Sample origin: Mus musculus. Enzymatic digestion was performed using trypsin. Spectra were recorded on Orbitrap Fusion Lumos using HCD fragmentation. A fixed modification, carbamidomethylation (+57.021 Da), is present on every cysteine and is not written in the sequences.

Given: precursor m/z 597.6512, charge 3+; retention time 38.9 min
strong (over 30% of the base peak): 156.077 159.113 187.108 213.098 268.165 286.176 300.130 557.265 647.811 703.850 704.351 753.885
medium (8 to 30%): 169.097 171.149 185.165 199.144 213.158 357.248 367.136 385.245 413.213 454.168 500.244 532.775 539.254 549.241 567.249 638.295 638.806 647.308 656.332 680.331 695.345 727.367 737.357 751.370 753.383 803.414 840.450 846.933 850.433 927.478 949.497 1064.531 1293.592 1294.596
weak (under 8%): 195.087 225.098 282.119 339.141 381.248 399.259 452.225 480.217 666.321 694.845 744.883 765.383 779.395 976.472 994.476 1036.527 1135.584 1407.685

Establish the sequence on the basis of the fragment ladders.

At charge 3+, a precursor m/z of 597.6512 gives a neutral mass of 1789.932 Da.

For the y series, read from the C-terminus and start from water plus a proton (19.018):
y1 156.077: +137.059 = H
y2 213.098: +57.021 = G
y3 300.130: +87.032 = S
y4 413.213: +113.083 = L/I
y5 500.244: +87.031 = S
y6 557.265: +57.021 = G
y7 656.332: +99.067 = V
y8 727.367: +71.035 = A
y9 840.450: +113.083 = L/I
y10 927.478: +87.028 = S
y11 1064.531: +137.053 = H
From the end of the y ladder to the whole peptide (MH+): 726.41 = a gap of unknown composition

From a start of one proton (1.007), the b ions read from the N-terminal end:
b2 187.108: +186.101 = a mass that would fit S + V
b3 286.176: +99.068 = V
b4 385.245: +99.069 = V

b 385.245 plus y 1064.531 differs from the neutral mass plus two protons by 342.17 = a mass that would fit R + W

Reading, N- to C-terminus: <gap 186.101>VV<gap 342.17>HSLAVGSLSGH (unresolved stretches are given as masses). I and L are not distinguished.

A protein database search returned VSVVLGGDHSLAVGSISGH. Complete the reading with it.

186.101 = VS (calculated 186.100)
342.17 = LGGD (calculated 342.154)
Peptide mass: 1789.932 Da (calculated).

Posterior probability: 99%
Matched peaks: y1 = 156.077, a2 = 159.113, b2-H2O = 169.097, VV-CO internal = 171.149, VL-CO internal = 185.165, b2 = 187.108, y2-H2O = 195.087, VV internal = 199.144, y2 = 213.098, VL internal = 213.158, HS internal = 225.098, b3-H2O = 268.165, y3-H2O = 282.119, b3 = 286.176, y3 = 300.130, a4 = 357.248, GGDH internal = 367.136, b4 = 385.245, SVVL internal = 399.259, y4 = 413.213, y5 = 500.244, y11²⁺ = 532.775, y6-H2O = 539.254, y6 = 557.265, y14-H2O²⁺ = 638.295, y14²⁺ = 647.308, y14²⁺ 13C = 647.811, y7 = 656.332, y15-H2O²⁺ = 694.845, y15-H2O²⁺ 13C = 695.345, y15²⁺ = 703.850, y15²⁺ 13C = 704.351, y8 = 727.367, y16²⁺ = 753.383, y16²⁺ 13C = 753.885, y9 = 840.450, y10 = 927.478, y11 = 1064.531